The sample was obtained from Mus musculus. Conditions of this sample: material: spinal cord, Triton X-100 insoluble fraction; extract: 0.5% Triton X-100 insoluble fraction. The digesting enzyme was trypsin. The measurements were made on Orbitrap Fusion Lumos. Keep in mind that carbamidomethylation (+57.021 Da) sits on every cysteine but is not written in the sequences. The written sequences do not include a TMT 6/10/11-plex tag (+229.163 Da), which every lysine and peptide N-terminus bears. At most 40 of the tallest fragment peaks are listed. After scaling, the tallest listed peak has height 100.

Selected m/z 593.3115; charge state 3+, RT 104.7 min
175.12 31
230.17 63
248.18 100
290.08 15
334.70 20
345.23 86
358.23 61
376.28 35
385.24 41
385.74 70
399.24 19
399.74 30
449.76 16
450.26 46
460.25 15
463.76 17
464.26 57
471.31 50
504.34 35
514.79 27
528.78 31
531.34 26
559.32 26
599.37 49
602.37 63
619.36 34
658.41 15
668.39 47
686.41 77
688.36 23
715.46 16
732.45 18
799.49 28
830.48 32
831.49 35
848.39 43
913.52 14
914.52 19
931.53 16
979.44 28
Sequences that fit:
1. QIQSLMCEVDGLR (0.99)
PTMs: only the fixed ones | Precursor mass error: +3.4 ppm | Share of listed intensity explained: 43% | Cleavages seen: 11 of 12 | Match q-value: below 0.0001 | Protein: Peripherin (Prph, G3X981) | Location: 354-366 | Protein's organism: Mus musculus
Fragment annotation: 175.12 = y1; 345.23 = y3; 460.25 = y4; 559.32 = y5; 688.36 = y6; 848.39 = y7; 979.44 = y8; 358.23 = b1; 471.31 = b2; 599.37 = b3; 686.41 = b4; 799.49 = b5; 668.39 = b4-H2O; 658.41 = a4; 230.17 = intact tag